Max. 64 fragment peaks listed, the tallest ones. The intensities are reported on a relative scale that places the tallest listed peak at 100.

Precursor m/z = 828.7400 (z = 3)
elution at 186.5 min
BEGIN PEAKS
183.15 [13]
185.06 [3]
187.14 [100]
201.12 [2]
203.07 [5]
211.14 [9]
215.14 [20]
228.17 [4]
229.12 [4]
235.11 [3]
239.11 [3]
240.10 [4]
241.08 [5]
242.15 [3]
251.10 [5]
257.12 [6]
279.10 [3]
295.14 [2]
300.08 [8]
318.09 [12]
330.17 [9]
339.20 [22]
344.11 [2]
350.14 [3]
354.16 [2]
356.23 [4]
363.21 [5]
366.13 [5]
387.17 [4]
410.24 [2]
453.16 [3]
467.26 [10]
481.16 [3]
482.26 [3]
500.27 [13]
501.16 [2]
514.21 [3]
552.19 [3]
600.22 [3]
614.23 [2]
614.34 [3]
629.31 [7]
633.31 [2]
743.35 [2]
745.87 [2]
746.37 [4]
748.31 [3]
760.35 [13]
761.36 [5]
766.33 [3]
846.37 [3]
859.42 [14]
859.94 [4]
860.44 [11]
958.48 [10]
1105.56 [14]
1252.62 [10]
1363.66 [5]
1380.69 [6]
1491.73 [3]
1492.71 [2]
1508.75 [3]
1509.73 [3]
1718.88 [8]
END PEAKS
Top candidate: TLDSDYAPLQQFFVVMEHCLK
Posterior probability: 0.99
Also possible: n/a
Chemical formula: C113H170N26O33S2 | Theoretical neutral mass: 2483.1865 Da | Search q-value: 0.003 | Protein's organism: Felis catus
Peak labels: a2 = 187.14; internal PLQ = 339.20; b2 = 215.14; y7 = 859.42; y9 = 1105.56; y4 = 500.27; y6 = 760.35; internal PL-CO = 183.15; internal DSD = 318.09; internal PLQQ = 467.26; y8 = 958.48; y10 = 1252.62; internal PL = 211.14; b3 = 330.17; y14 = 1718.88; internal DSD-H2O = 300.08; y5 = 629.31; y11 = 1380.69; internal QQ = 257.12; internal SDY = 366.13; internal DY-CO = 251.10; y3 = 363.21; y11-NH3 = 1363.66; internal HC = 241.08; internal DS = 203.07; y14^2+ = 859.94; y12-NH3^2+ = 746.37; internal LD = 229.12; b7-H2O = 748.31; internal DY = 279.10; b5-H2O = 514.21; internal LQ = 242.15; y4-H2O = 482.26; y12 = 1508.75; internal DS-H2O = 185.06; internal DSDY = 481.16; internal DYA = 350.14; internal YA = 235.11; b7 = 766.33; y12-H2O^2+ = 745.87; internal APLQ = 410.24; internal LD-CO = 201.12; internal MEHC = 501.16; internal HCL = 354.16; internal FF = 295.14

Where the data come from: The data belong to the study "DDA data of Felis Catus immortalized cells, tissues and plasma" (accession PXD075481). The specimen is from Felis catus. The protease used was trypsin. Acquired on Q Exactive HF with HCD.